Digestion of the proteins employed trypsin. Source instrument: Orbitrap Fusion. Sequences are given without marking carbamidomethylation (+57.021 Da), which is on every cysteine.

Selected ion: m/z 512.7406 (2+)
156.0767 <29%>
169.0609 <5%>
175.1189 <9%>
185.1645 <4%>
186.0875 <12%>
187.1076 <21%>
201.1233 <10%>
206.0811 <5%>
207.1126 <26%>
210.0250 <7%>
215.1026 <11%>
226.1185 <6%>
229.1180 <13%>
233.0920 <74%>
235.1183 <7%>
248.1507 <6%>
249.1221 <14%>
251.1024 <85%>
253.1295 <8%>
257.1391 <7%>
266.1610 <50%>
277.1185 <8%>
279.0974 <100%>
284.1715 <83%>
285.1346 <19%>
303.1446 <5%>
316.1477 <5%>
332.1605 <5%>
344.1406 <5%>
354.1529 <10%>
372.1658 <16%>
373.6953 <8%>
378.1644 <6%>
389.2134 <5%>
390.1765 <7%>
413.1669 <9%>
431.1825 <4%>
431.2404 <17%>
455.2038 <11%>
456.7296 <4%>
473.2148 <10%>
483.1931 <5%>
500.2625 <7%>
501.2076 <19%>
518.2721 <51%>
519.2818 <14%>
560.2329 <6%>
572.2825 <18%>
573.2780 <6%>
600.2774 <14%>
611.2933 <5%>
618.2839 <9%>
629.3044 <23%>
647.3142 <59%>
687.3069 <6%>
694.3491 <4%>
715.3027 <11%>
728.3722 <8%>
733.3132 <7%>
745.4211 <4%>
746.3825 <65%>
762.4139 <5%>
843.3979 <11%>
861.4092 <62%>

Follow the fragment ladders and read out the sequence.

Precursor: m/z 512.7406; charge: 2+; neutral mass: 1023.467 Da.

y fragments, read from the C-terminus, starting with one water and one proton (19.018):
y2 284.1715: +265.1537 = a gap, perhaps H + K
y3 431.2404: +147.0689 = F
y4 518.2721: +87.0317 = S
y5 647.3142: +129.0421 = E
y6 746.3825: +99.0683 = V
y7 861.4092: +115.0267 = D
The gap from the last y ion to the whole peptide (MH+) is 163.06, which corresponds to Y

Beginning at a proton (1.007), read the b ions from the N-terminus:
b2 279.0974: +278.0901 = a gap, perhaps D + Y, or F + M, or M + M(+15.99)
b3 378.1644: +99.0670 = V

Combined: YDVESF<265.1537>. These steps give only the mass of each gap.

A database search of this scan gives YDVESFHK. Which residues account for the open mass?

Gap 265.1537 -> HK (265.154)
The whole peptide comes to 1023.466 Da, against 1023.467 measured.

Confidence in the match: confident, 99%
Peaks accounted for: internal-DV-CO = 187.1076; internal-VE-CO = 201.1233; internal-DV = 215.1026; internal-VE = 229.1180; a2 = 251.1024; internal-FH-CO = 257.1391; y2-H2O = 266.1610; b2 = 279.0974; y2 = 284.1715; internal-FH = 285.1346; internal-VES = 316.1477; internal-SFH-H2O = 354.1529; internal-SFH = 372.1658; y6++ = 373.6953; b3 = 378.1644; y3 = 431.2404; y4-H2O = 500.2625; internal-ESFH = 501.2076; y4 = 518.2721; y5-H2O = 629.3044; y5 = 647.3142; y6-H2O = 728.3722; y6 = 746.3825; y7-H2O = 843.3979; y7 = 861.4092